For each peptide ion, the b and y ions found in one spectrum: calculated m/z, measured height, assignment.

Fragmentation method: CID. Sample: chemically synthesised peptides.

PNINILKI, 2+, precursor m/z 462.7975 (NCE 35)
212.103 354 b2
260.197 354 y2
325.187 161 b3
357.250 193 y6 2+
373.281 290 y3
397.250 999 b7 2+
414.271 129 y7 2+
439.230 451 b4
486.365 97 y4
552.314 193 b5
600.408 193 y5
665.398 677 b6
713.492 483 y6
793.493 548 b7
827.535 129 y7

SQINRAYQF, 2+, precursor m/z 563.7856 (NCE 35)
166.086 30 y1
216.098 160 b2
294.145 270 y2
329.182 60 b3
399.698 150 y6 2+
417.217 180 b7 2+
443.225 20 b4
456.240 20 y7 2+
457.208 130 y3
481.246 999 b8 2+
520.270 30 y8 2+
528.245 80 y4
599.326 120 b5
670.363 250 b6
684.346 40 y5
798.389 190 y6
833.426 689 b7
911.473 260 y7
961.485 140 b8

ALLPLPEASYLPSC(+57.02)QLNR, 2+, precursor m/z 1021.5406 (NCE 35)
395.265 20 b4
508.349 60 b5
530.305 10 y4
690.335 10 y5
734.445 10 b7
767.870 300 y13 2+
777.367 20 y6
805.482 30 b8
872.938 999 y15 2+
874.420 679 y7
892.514 20 b9
929.480 230 y16 2+
987.504 140 y8
1055.577 80 b10
1150.567 70 y9
1168.661 160 b11
1237.599 70 y10
1308.636 50 y11
1534.732 210 y13
1744.869 40 y15

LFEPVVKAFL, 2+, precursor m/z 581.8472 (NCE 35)
261.160 390 b2
279.170 50 y2
338.723 20 y6 2+
350.207 20 y3
387.250 50 y7 2+
390.202 340 b3
407.247 30 b7 2+
442.766 90 b8 2+
451.771 170 y8 2+
478.302 140 y4
516.300 190 b9 2+
525.305 50 y9 2+
676.439 20 y6
685.392 110 b6
773.492 999 y7
813.487 20 b7
884.524 110 b8
902.535 270 y8
1031.592 100 b9

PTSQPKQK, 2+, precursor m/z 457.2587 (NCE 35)
147.113 111 y1
199.108 361 b2
275.171 83 y2
286.140 28 b3
358.208 166 y6 2+
384.206 55 b7 2+
403.266 55 y3
408.732 361 y7 2+
414.198 999 b4
500.319 777 y4
511.251 28 b5
628.378 139 y5
639.346 222 b6
715.410 999 y6
767.405 222 b7
816.457 250 y7

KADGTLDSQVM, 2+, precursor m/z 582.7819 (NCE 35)
249.127 150 y2
315.166 40 b3
377.185 20 y3
458.722 100 b9 2+
464.217 60 y4
473.235 70 b5
508.256 999 b10 2+
692.328 40 y6
701.346 130 b7
788.378 40 b8
916.437 430 b9
1015.505 490 b10